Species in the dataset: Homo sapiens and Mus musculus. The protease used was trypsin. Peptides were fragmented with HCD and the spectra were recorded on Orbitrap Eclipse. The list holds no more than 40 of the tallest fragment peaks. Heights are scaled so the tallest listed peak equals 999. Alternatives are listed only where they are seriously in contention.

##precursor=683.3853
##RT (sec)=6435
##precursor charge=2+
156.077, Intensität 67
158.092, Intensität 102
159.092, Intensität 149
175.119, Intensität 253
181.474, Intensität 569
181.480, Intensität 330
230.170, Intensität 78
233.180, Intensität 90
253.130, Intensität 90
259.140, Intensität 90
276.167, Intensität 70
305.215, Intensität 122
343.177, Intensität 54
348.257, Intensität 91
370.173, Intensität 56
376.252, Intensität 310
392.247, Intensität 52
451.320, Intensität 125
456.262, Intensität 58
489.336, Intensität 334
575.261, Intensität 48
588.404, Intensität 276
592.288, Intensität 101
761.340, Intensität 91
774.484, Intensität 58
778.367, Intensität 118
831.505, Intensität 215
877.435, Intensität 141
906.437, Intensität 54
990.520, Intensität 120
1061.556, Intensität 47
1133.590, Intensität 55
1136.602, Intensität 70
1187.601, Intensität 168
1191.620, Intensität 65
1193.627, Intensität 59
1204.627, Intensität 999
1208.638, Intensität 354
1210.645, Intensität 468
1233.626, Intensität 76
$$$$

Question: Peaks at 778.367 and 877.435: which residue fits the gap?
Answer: A gap of 99.068 fits valine (V), residue mass 99.068.

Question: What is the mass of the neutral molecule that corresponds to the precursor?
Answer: 1364.756 Da, the result of (m/z minus 1.00728) times 2.

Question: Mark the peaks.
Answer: y1 at 175.119 | y2 at 276.167 | y5 at 592.288 | y6 at 778.367 | y7 at 877.435 | y8 at 990.520 | b1 at 376.252 | b2 at 489.336 | b3 at 588.404 | b4 at 774.484 | b5 at 831.505 | y1-NH3 at 158.092 | y2-NH3 at 259.140 | y5-NH3 at 575.261 | y6-NH3 at 761.340 | a1 at 348.257 | int(VWG) at 343.177 | int(IVWG) at 456.262 | immonium W at 159.092 | intact tag at 305.215

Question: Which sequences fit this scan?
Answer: [TMTpro]-AIVWGMQTR 99%

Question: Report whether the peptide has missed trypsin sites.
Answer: Zero missed sites.